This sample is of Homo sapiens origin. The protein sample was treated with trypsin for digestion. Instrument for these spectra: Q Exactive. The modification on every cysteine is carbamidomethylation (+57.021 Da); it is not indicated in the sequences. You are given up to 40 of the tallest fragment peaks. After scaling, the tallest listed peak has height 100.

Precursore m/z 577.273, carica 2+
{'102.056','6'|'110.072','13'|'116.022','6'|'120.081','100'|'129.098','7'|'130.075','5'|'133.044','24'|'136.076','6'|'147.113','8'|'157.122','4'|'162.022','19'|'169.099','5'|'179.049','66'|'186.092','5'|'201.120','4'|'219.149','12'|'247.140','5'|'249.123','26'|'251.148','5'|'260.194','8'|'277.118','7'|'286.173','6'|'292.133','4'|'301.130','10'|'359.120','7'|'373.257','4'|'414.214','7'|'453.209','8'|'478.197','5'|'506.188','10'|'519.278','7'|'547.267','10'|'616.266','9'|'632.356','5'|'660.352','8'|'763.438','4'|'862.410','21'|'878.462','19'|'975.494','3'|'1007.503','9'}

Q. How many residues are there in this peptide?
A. Length: 9 residues.

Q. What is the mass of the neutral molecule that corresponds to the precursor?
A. 1152.531 Da, obtained as 2 × (m/z − 1.00728).

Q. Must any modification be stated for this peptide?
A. None.

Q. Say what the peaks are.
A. 179.049 y1 +C, 292.133 y2 +L, 547.267 b4, 660.352 b5 +L, 862.410 b7 +SD, 975.494 b8 +L, 219.149 a2, 632.356 a5, 301.130 YH internal, 414.214 YHL internal, 453.209 HLSD internal, 110.072 imm(H), 120.081 imm(F), 133.044 imm(C(cam)), 136.076 imm(Y)

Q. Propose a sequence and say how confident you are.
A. FVYHLSDLC, near certain, 99%

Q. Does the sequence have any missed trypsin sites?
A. No missed cleavages.

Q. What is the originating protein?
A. Immunoglobulin J chain (JCHAIN, P01591), residues 83 to 91.